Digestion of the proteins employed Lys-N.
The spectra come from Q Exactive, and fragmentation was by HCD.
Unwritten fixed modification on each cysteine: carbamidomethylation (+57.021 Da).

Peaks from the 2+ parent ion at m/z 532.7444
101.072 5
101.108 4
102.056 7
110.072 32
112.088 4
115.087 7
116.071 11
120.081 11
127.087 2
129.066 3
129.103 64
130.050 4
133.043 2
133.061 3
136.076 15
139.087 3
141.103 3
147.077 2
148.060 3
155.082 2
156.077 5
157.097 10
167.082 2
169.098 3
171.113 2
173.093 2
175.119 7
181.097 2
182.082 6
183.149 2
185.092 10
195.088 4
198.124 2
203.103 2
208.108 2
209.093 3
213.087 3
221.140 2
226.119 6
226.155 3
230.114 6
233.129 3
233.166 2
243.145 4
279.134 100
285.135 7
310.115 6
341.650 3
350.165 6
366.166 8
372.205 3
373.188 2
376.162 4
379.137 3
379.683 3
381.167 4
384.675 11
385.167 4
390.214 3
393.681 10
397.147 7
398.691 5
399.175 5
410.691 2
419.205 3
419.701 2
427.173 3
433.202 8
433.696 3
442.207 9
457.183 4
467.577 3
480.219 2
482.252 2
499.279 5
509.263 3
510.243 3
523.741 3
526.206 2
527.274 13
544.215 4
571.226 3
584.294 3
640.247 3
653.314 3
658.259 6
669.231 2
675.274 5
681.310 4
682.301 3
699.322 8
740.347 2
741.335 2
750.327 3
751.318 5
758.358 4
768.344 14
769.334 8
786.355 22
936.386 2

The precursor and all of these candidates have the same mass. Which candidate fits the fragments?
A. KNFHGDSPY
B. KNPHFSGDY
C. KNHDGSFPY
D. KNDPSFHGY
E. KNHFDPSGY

Answer: A (KNFHGDSPY).

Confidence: 0.99
Annotation: y1 at 182.082, y2 at 279.134, y3 at 366.166, y6 at 675.274, y8 at 936.386, b2 at 243.145, b3 at 390.214, b4 at 527.274, b5 at 584.294, b6 at 699.322, b6²⁺ at 350.165, b7 at 786.355, b7²⁺ at 393.681, b8²⁺ at 442.207, b2-NH3 at 226.119, b3-H2O at 372.205, b3-NH3 at 373.188, b4-H2O at 509.263, b4-NH3 at 510.243, b6-H2O at 681.310, b6-NH3 at 682.301, b6-NH3²⁺ at 341.650, b7-H2O at 768.344, b7-NH3 at 769.334, b7-H2O²⁺ at 384.675, b7-NH3²⁺ at 385.167, b8-H2O²⁺ at 433.202, b8-NH3²⁺ at 433.696, a1 at 101.108, a4 at 499.279, a7 at 758.358, p-H2O²⁺ at 523.741, int(SP-CO) at 157.097, int(SP-H2O) at 167.082, int(SP) at 185.092, int(HG) at 195.088, int(FH) at 285.135, int(HGD) at 310.115, int(HGDS) at 397.147, int(NFH) at 399.175, int(FHGD) at 457.183, imm H at 110.072, imm F at 120.081, imm Y at 136.076